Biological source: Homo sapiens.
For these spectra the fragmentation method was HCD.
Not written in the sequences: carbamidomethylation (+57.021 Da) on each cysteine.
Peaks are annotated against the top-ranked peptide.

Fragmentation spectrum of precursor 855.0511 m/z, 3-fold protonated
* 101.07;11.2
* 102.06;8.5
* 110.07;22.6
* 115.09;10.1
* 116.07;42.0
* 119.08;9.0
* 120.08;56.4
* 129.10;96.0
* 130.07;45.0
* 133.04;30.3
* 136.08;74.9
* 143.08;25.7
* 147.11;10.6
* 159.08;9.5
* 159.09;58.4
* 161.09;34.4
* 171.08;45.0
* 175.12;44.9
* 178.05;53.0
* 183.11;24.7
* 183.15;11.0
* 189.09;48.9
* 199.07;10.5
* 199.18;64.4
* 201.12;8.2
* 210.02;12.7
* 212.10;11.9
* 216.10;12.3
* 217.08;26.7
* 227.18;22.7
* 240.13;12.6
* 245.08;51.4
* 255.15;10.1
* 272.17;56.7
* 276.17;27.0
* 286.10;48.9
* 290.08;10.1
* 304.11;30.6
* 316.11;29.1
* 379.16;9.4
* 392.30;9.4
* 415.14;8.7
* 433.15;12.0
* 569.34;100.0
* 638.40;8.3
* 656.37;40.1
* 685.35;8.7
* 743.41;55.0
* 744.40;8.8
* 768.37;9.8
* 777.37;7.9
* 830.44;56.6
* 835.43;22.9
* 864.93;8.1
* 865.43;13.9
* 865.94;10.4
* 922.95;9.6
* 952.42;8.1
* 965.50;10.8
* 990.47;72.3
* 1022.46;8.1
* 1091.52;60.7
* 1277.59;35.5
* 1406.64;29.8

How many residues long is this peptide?
It contains 22 residues.

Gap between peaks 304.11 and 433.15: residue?
Delta = 129.04; match: glutamate (E) (residue mass 129.04).

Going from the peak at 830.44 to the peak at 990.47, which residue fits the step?
A residue mass of 160.03, that of cysteine (C) with carbamidomethylation, matches the observed gap of 160.03.

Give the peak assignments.
175.12: y1+ +R
272.17: y2+ +P
569.34: y5+ +PSL
656.37: y6+ +S
743.41: y7+ +S
830.44: y8+ +S
990.47: y9+ +C
1091.52: y10+ +T
1277.59: y11+ +W
1406.64: y12+ +E
922.95: y15++ +YFK
189.09: b2+ +ST
304.11: b3+ +D
433.15: b4+ +E
255.15: y2-NH3+
276.17: y5-H2O++
171.08: b2-H2O+
286.10: b3-H2O+
415.14: b4-H2O+
161.09: a2+
183.11: internal-SL-H2O
199.07: internal-TD-H2O
201.12: internal-SL
216.10: internal-NT
217.08: internal-TD
245.08: internal-DE
316.11: internal-DEA
379.16: internal-NTY
102.06: immonium E
120.08: immonium F
133.04: immonium C(cam)
136.08: immonium Y
159.09: immonium W

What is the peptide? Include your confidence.
STDEANTYFKEWTCSSSPSLPR - confident